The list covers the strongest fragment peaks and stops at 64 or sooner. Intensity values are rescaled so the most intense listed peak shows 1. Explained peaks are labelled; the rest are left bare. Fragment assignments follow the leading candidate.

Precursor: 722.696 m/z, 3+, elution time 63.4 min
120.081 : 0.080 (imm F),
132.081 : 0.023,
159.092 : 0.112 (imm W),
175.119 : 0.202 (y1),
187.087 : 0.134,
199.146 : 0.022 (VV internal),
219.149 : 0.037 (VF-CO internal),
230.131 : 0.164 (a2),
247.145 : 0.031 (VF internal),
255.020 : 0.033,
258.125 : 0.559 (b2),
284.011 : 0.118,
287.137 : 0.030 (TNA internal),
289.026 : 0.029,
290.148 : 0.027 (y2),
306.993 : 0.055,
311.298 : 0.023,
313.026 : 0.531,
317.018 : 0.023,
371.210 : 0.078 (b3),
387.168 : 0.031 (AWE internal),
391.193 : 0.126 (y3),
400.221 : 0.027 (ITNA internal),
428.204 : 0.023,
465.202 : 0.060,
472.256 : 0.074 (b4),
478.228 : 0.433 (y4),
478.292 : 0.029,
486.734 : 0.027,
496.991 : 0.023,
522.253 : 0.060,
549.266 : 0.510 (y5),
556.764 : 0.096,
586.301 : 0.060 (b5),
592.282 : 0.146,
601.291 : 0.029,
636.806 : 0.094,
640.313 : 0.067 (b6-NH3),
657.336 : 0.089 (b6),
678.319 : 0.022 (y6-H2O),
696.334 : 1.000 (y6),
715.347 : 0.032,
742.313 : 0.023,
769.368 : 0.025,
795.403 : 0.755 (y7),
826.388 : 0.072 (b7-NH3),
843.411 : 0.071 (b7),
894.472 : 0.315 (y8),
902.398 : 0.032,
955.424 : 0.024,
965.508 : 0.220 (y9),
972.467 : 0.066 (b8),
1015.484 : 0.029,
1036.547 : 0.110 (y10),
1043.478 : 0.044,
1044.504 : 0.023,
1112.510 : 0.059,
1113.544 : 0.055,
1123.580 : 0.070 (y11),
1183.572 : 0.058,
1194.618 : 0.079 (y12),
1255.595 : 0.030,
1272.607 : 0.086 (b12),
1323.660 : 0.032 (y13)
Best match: AWITNAWEASAAVVFASTDR, 99%
Elemental formula: C98H144N26O30 | Source protein: Short-chain specific acyl-CoA dehydrogenase, mitochondrial (ACADS, P16219) | Position in protein: 184-203 | Protein's organism: Homo sapiens | Precursor neutral mass: 2165.066 Da | Order not shown by the fragments: A1-W2

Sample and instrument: Organism(s): Homo sapiens. Protease for the digest: trypsin. Fragmentation: HCD.